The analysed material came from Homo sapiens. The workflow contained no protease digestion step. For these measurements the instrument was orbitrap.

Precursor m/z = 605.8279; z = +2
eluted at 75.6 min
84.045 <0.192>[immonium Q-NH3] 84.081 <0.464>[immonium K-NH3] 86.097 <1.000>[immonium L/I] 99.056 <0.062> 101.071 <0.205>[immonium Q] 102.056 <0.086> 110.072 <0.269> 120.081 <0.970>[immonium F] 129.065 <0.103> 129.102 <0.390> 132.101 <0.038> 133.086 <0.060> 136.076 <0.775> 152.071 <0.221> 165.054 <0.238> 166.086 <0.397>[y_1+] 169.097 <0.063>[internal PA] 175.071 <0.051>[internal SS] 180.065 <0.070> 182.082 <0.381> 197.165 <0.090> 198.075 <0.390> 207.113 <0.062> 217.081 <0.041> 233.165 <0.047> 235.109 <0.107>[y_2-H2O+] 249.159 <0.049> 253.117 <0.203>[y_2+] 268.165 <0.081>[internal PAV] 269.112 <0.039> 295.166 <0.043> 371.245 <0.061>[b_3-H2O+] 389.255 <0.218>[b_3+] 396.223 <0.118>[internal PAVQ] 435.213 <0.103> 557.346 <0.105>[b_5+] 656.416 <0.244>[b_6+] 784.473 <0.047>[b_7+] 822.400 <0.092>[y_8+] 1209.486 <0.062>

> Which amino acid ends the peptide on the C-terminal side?
The residue is phenylalanine (F).

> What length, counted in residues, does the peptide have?
The peptide is 11 residues long.

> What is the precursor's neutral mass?
Subtract 1.00728 from the m/z and multiply the result by 2: 1209.641 Da.

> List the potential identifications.
KFLPAVQSSSF [secure, 99%]